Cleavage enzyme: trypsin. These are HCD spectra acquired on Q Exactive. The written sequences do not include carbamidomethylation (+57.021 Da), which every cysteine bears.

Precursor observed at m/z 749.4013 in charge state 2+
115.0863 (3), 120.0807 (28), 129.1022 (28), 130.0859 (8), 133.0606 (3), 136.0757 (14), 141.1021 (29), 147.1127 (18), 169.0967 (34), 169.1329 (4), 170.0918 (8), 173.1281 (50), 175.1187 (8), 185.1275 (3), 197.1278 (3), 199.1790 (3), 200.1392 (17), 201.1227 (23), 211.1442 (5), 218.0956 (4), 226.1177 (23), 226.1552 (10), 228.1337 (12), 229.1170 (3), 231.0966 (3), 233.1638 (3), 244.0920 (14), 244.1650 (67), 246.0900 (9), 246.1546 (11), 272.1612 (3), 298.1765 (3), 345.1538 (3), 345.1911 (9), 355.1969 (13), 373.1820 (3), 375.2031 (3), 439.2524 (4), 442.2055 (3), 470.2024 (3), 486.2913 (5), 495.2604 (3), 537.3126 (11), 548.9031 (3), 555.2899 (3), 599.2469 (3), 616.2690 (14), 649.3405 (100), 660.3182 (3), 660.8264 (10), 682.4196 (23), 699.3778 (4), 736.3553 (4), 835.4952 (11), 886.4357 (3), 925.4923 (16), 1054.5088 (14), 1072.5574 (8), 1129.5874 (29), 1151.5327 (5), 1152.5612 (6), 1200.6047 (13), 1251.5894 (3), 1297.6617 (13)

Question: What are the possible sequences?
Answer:
  SLPAGFNEPVLEPK | very strong

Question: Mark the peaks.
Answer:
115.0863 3 ?
120.0807 28 immonium F
129.1022 28 y1-H2O
130.0859 8 y1-NH3
133.0606 3 ?
136.0757 14 ?
141.1021 29 internal PA-CO
147.1127 18 y1
169.0967 34 internal PA
169.1329 4 internal PV-CO
170.0918 8 ?
173.1281 50 a2
175.1187 8 ?
185.1275 3 ?
197.1278 3 internal PV
199.1790 3 ?
200.1392 17 ?
201.1227 23 b2
211.1442 5 internal LP
218.0956 4 ?
226.1177 23 internal PAG
226.1552 10 y2-H2O
228.1337 12 ?
229.1170 3 ?
231.0966 3 ?
233.1638 3 ?
244.0920 14 internal NE
244.1650 67 y2
246.0900 9 ?
246.1546 11 ?
272.1612 3 ?
298.1765 3 b3
345.1538 3 ?
345.1911 9 ?
355.1969 13 y3-H2O
373.1820 3 ?
375.2031 3 ?
439.2524 4 internal EPVL
442.2055 3 ?
470.2024 3 ?
486.2913 5 y4
495.2604 3 ?
537.3126 11 ?
548.9031 3 ?
555.2899 3 b6-H2O
599.2469 3 ?
616.2690 14 internal PAGFNE
649.3405 100 y12(2+)
660.3182 3 ?
660.8264 10 ?
682.4196 23 y6
699.3778 4 ?
736.3553 4 ?
835.4952 11 ?
886.4357 3 ?
925.4923 16 y8
1054.5088 14 ?
1072.5574 8 y9
1129.5874 29 y10
1151.5327 5 ?
1152.5612 6 ?
1200.6047 13 y11
1251.5894 3 ?
1297.6617 13 y12

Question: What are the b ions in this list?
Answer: b2 and b3.

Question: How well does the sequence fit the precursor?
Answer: The calculated m/z is 749.4010, so the error is +0.4 ppm.

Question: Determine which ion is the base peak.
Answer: What appears at m/z 649.3405 is y12(2+), namely the last 12 residues (PAGFNEPVLEPK), charge 2+.

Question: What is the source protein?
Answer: FAM21/CAPZIP domain-containing protein (TRIADDRAFT_51354, B3RIT0, Trichoplax adhaerens), residues 198 to 211.